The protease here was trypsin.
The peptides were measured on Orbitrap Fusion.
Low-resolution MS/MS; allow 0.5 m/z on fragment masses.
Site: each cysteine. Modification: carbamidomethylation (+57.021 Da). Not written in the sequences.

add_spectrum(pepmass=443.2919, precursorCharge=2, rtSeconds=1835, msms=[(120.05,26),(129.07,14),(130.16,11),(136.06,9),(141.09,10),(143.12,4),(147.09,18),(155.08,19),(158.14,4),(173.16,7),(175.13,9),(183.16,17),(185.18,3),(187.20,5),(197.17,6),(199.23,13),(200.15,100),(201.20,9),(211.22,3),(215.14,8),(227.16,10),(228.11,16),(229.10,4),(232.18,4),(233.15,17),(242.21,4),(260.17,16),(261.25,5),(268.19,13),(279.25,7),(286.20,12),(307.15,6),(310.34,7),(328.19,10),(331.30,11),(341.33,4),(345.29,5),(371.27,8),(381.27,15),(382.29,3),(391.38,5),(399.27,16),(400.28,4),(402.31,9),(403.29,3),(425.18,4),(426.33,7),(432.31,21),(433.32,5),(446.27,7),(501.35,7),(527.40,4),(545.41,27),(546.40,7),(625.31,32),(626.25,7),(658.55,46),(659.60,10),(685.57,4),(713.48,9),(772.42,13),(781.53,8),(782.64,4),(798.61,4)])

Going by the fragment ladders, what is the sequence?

In neutral form, the 2+ precursor at m/z 443.2919 has a mass of 884.569 Da.

The y-ion series, read from the C-terminus, with a start of 19.018 (water plus a proton):
y1 147.09: +128.07 = K/Q
y2 260.17: +113.08 = L/I
y3 331.30: +71.13 = A
y4 432.31: +101.01 = T
y5 545.41: +113.10 = L/I
y6 658.55: +113.14 = L/I
Subtracting the last y ion from MH+: 227.03 = a gap that fits A + R, or K/Q + V, or L/I + N (order open)

For the b series, read from the N-terminus and start from a proton (1.007):
b2 228.11: +227.10 = a gap that fits A + R, or K/Q + V, or L/I + N (order open)
b3 341.33: +113.22 = L/I

So far the sequence reads <gap 227.10>LLTAL(K/Q), with masses in place of the unread parts. Mass does not tell L from I, so L stands for either.

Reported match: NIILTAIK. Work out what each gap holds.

227.10: NI, 227.127 by calculation
The peptide's calculated mass is 884.570 Da.

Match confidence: very high, 99%
What each peak is:
200.15  a2
658.55  y6
545.41  y5
432.31  y4
147.09  y1
228.11  b2
260.17  y2
129.07  y1-H2O
331.30  y3
659.60  y6 isotope
546.40  y5 isotope
426.33  a4
433.32  y4 isotope
341.33  b3
242.21  y2-H2O
211.22  b2-NH3